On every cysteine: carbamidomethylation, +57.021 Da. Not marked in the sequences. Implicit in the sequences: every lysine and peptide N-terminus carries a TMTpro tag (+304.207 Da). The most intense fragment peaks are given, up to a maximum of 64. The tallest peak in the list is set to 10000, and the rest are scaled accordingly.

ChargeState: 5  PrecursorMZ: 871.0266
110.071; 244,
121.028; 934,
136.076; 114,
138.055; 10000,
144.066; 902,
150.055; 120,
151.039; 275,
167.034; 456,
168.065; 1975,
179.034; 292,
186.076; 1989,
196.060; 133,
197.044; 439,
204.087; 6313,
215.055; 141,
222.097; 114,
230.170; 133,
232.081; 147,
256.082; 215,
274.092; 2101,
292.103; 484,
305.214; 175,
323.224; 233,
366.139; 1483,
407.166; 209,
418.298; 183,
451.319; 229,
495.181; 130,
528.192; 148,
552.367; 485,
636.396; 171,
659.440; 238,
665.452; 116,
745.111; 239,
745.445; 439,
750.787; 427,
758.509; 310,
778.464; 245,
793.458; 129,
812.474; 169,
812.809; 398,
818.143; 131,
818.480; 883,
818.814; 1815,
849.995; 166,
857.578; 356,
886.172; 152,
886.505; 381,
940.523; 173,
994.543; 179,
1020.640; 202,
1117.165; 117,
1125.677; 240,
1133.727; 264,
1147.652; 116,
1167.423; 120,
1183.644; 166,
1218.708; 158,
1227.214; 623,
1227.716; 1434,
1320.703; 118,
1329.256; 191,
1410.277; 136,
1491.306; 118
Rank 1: LLQVVYLHSNNITK, glycosylated (about 2101 Da of glycan, composition uncertain)
Probability: 90%
Precursor neutral mass: 4350.097 Da
Annotation: 138.055 HexNAc fragment oxonium | 204.087 HexNAc oxonium | 274.092 NeuAc-H2O oxonium | 186.076 HexNAc-H2O oxonium | 168.065 HexNAc-2H2O oxonium | 818.814 Y1+++ M+1 | 366.139 HexHexNAc oxonium | 1227.716 Y1++ M+1 | 144.066 HexNAc fragment oxonium | 818.480 Y1+++ | 1227.214 Y1++ | 552.367 y2 | 292.103 NeuAc oxonium | 750.787 Y0+++ | 886.505 Y2+++ M+1 | 857.578 b5 | 758.509 b4 | 1133.727 b7 | 110.071 immonium H | 1125.677 Y0++ | 659.440 b3 | 451.319 y1 | 1020.640 b6 | 418.298 b1 | 305.214 whole tag | 849.995 b12++ | 886.172 Y2+++ | 528.192 Hex2HexNAc oxonium | 793.458 b11++ | 665.452 y3 | 136.076 immonium Y

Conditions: The sample analysed here came from Homo sapiens. Experimental condition: material: aortic valve leaflet; extract: guanidine HCl extract, glycopeptide enriched (HILIC-Z); multiplexed groups: control valve, noncalcified and calcified regions of diseased valve, pooled reference. Digestion was done with trypsin. Instrument = Orbitrap Ascend; fragmentation = HCD.